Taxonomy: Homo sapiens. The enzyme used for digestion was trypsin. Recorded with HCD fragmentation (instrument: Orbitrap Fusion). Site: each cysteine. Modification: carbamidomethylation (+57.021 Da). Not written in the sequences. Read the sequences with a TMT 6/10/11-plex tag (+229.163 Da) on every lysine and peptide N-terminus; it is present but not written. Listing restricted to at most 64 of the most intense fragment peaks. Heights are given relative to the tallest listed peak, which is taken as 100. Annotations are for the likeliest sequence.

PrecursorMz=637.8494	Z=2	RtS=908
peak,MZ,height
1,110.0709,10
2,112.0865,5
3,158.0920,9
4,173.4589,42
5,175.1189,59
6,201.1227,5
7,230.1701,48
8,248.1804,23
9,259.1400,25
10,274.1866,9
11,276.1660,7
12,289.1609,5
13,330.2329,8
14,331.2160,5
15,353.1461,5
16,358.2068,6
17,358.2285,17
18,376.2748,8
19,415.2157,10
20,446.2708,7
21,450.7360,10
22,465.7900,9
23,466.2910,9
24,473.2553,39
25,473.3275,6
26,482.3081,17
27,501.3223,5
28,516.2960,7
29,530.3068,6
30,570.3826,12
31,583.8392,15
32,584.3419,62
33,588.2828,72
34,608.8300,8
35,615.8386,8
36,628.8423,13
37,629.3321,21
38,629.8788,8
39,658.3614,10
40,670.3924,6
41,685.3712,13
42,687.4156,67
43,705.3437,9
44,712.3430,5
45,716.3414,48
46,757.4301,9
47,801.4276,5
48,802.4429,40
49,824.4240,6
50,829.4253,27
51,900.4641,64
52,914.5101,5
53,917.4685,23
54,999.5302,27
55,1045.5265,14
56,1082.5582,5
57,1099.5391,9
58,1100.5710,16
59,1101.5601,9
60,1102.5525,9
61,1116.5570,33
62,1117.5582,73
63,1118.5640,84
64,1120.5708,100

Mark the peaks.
[(175.1189, "y1 +R"), (276.1660, "y2 +T"), (446.2708, "y4 +AV"), (687.4156, "y6 +QL"), (802.4429, "y7 +D"), (917.4685, "y8 +D"), (358.2285, "b1 +Q"), (473.2553, "b2 +D"), (588.2828, "b3 +D"), (716.3414, "b4 +Q"), (829.4253, "b5 +L"), (900.4641, "b6 +A"), (999.5302, "b7 +V"), (1100.5710, "b8 +T"), (158.0920, "y1-NH3"), (259.1400, "y2-NH3"), (358.2068, "y3-NH3"), (670.3924, "y6-NH3"), (1082.5582, "b8-H2O"), (330.2329, "a1"), (801.4276, "a5"), (628.8423, "prec-H2O++"), (629.3321, "prec-NH3++"), (201.1227, "int(VT)"), (112.0865, "R-NH3 immonium"), (230.1701, "whole tag")]

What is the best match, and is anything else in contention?
QDDQLAVTR (99%)

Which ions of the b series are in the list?
b1, b2, b3, b4, b5, b6, b7 and b8.

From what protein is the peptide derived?
Ciliogenesis-associated TTC17-interacting protein (CATIP, Q7Z7H3), residues 140 to 148.

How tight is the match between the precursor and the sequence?
The theoretical value, m/z 637.8487, yields a relative error of +1.0 ppm.

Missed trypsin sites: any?
Missed cleavages: none.